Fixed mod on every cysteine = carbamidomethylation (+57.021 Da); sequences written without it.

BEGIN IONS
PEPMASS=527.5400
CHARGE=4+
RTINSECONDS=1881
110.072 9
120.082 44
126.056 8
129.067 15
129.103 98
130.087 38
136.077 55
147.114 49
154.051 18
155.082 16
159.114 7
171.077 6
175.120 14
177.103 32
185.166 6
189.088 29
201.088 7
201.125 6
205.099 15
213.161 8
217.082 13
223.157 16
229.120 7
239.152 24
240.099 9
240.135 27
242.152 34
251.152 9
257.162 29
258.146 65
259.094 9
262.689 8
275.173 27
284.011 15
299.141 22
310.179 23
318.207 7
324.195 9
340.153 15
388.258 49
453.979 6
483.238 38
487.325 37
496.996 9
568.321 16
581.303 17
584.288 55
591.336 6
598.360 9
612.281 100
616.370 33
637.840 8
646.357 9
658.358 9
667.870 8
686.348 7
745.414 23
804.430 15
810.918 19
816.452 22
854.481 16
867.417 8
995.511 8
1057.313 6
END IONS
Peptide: YYREPRKGIQAEEVLQK [99%]
PTMs: none | Theoretical neutral mass: 2106.1222 Da | Error: +4.1 ppm | Bond coverage: 9 of 16 | Source protein: Guanylate-binding protein 5 (GBP5, Q96PP8) | Position in protein: 445-461 | Protein's organism: Homo sapiens
Fragment annotation: y1-18 (129.103); y1-17 (130.087); Y immonium (136.077); y1 (147.114); int. VL-28 (185.166); int. AE (201.088); int. EV-28 (201.125); int. VL (213.161); int. EV (229.120); int. IQ (242.152); y2-18 (257.162); y2-17 (258.146); int. EE (259.094); y2 (275.173); a2 (299.141); y3 (388.258); b3 (483.238); y4 (487.325); a4 (584.288); y5-18 (598.360); b4 (612.281); y5 (616.370); b10-17^2+ (637.840); b10^2+ (646.357); y6 (745.414); b13^2+ (810.918); y7 (816.452)

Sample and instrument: The sample was prepared from Homo sapiens. For digestion, trypsin was used. Fragmentation method: HCD.